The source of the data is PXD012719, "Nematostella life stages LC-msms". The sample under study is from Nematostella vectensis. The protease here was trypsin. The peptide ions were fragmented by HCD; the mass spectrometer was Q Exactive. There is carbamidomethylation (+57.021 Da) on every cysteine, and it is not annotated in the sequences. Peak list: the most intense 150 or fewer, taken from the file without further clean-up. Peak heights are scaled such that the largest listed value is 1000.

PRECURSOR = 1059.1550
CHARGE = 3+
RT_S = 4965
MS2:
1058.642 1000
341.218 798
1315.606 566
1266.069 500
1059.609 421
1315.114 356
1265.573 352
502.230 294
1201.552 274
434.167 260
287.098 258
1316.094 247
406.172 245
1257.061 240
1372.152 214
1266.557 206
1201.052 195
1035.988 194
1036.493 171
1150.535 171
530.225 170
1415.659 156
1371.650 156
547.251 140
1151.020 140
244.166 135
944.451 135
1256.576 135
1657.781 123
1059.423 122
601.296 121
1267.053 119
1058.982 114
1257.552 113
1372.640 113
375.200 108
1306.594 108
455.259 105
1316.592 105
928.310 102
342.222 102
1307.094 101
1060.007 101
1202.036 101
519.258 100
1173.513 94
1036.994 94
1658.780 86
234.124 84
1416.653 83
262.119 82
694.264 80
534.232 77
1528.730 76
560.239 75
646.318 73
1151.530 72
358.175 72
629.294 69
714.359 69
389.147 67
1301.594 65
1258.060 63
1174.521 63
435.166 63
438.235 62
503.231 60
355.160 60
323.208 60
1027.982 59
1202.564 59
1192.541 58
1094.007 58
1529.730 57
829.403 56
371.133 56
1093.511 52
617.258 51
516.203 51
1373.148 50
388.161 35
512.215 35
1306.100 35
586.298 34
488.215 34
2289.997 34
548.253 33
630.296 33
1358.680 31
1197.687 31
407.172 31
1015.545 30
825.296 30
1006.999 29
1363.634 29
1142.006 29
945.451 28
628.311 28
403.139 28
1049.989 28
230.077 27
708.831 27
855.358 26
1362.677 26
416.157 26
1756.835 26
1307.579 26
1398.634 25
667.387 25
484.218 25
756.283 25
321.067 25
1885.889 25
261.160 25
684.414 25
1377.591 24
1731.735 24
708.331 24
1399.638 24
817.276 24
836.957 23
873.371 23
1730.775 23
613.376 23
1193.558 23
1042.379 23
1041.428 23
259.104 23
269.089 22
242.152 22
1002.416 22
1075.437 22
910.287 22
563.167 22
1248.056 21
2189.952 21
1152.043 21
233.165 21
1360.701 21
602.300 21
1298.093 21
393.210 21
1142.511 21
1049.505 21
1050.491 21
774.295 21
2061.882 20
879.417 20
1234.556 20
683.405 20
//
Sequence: GDNFLVETNDGQEVEINKNDTEQMNPPK, 99%
PTMs: none; Formula: C132H207N37O52S; Mass error: +0.6 ppm; Share of listed intensity explained: 63%; Cleavages seen: 21 of 27; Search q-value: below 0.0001; Measured neutral mass: 3174.443 Da; Order not shown by the fragments: G1-N3, G11-Q12, N19-D20, T21-E22, P27-K28
Interpreted peaks:
230.077,int. DN
233.165,int. FL-CO
234.124,int. NF-CO
244.166,y_2
259.104,a_3
261.160,int. FL
262.119,int. NF
269.089,b_3-H2O
287.098,b_3
323.208,y_3-H2O
341.218,y_3
342.222,y_3 iso1
375.200,int. NFL
389.147,int. EQM
406.172,a_4
407.172,a_4 iso1
416.157,b_4-H2O
434.167,b_4
435.166,b_4 iso1
438.235,y_4-NH3
455.259,y_4
519.258,a_5
530.225,b_5-NH3
547.251,b_5
548.253,b_5 iso1
586.298,y_5
628.311,b_6-H2O
629.294,b_6-NH3
630.296,b_6-NH3 iso1
646.318,b_6
708.331,y_12 2+
708.831,y_12 2+ iso1
714.359,y_6
829.403,y_14 2+
944.451,y_8
945.451,y_8 iso1
1035.988,y_18 2+
1036.493,y_18 2+ iso1
1036.994,y_18 2+ iso2
1049.989,b_19-H2O 2+
1050.491,b_19-H2O 2+ iso1
1093.511,y_19 2+
1094.007,y_19 2+ iso1
1142.006,y_20-NH3 2+
1142.511,y_20-NH3 2+ iso1
1150.535,y_20 2+
1173.513,y_10
1174.521,y_10 iso1
1192.541,y_21-NH3 2+
1201.052,y_21 2+
1201.552,y_21 2+ iso1
1256.576,y_22-H2O 2+
1257.061,y_22-NH3 2+
1257.552,y_22-NH3 2+ iso1
1258.060,y_22-NH3 2+ iso2
1265.573,y_22 2+
1266.069,y_22 2+ iso1
1301.594,y_11
1306.100,y_23-H2O 2+
1306.594,y_23-NH3 2+
1307.094,y_23-NH3 2+ iso1
1315.114,y_23 2+
1315.606,y_23 2+ iso1
1371.650,y_24 2+
1372.152,y_24 2+ iso1
1398.634,y_12-NH3
1399.638,y_12-NH3 iso1
1415.659,y_12
1416.653,y_12 iso1
1528.730,y_13
1529.730,y_13 iso1
1657.781,y_14
1658.780,y_14 iso1
1756.835,y_15
1885.889,y_16